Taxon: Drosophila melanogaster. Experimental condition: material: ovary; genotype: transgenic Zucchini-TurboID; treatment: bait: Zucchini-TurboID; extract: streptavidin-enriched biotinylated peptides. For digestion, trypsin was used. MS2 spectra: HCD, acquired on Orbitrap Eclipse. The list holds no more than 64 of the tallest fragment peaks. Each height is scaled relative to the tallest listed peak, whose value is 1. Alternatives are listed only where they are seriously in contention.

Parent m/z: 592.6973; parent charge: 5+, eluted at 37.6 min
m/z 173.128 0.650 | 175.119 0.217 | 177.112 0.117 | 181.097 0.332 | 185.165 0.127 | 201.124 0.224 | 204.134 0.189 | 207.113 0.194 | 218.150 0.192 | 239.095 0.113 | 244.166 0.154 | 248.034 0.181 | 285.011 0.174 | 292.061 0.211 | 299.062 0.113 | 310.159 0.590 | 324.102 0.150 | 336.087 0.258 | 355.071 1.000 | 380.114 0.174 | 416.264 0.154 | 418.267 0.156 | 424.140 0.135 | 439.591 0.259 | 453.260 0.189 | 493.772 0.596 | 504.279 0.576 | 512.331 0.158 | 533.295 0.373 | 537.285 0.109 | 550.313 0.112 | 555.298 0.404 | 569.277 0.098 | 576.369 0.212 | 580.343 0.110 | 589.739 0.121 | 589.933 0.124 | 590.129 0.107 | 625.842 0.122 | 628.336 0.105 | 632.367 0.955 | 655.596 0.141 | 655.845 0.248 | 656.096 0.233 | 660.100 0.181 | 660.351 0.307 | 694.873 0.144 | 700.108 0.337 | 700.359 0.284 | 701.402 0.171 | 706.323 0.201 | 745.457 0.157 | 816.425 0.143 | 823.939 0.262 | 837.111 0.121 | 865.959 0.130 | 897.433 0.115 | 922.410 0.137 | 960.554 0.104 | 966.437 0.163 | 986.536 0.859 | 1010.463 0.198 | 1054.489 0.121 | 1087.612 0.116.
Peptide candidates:
- YC[+57.0215]QVGRLSHEVGWHYQDVIKSLER 90%
Modified residues: carbamidomethylation on C2
Monoisotopic mass: 2958.4559 Da
Mass error: -1.9 ppm
Explained intensity: 15%
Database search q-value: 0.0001
From protein: Large ribosomal subunit protein uL13 (RpL13A, Q9VNE9)
Residues: 137-160
Organism: Drosophila melanogaster
Residues whose order the peaks leave open: Y1-C2, Q3-H14, Q16-V18, S21-E23
Peak identities: 175.119 is y1+, 504.279 is y4+, 632.367 is y5+, 745.457 is y6+, 1087.612 is y9+, 625.842 is y10++, 324.102 is b2+